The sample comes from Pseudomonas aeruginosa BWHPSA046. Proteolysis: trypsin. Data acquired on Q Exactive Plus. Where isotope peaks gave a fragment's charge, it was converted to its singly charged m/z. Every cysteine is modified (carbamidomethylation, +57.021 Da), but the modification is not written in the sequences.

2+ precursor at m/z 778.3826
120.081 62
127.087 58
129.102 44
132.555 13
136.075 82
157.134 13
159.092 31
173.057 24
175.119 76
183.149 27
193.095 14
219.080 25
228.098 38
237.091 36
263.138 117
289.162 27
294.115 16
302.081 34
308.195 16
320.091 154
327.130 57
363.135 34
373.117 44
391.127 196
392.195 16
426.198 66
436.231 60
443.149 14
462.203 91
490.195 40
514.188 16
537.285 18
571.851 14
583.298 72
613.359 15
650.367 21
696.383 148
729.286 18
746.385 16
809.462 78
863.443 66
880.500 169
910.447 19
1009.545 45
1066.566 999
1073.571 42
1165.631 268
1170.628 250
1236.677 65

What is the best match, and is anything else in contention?
N(deam)GM(ox)AVGEAILFFNR
Reliability: almost certain, 98%
Other candidates: -

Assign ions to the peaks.
y1 at 175.12, y2 at 289.16, y3 at 436.23, y4 at 583.30, y5 at 696.38, y6 at 809.46, y7 at 880.50, y8 at 1009.55, y9 at 1066.57, y10 at 1165.63, y11 at 1236.68, b2 at 173.06, b3 at 320.09, b4 at 391.13, b5 at 490.20, b3-18 at 302.08, b4-64 at 327.13, b4-18 at 373.12, b5-64 at 426.20, b8-18 at 729.29, a4 at 363.14, a5 at 462.20, p-64^2 at 746.39, int(M(ox)A) at 219.08, imm F at 120.08

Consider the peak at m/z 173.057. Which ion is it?
The m/z 173.057 peak is b2, meaning the first 2 residues (NG), charge 1+.

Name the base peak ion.
m/z 1066.566, ion y9, the last 9 residues (GEAILFFNR), charge 1+.

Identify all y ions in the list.
y1, y2, y3, y4, y5, y6, y7, y8, y9, y10 and y11.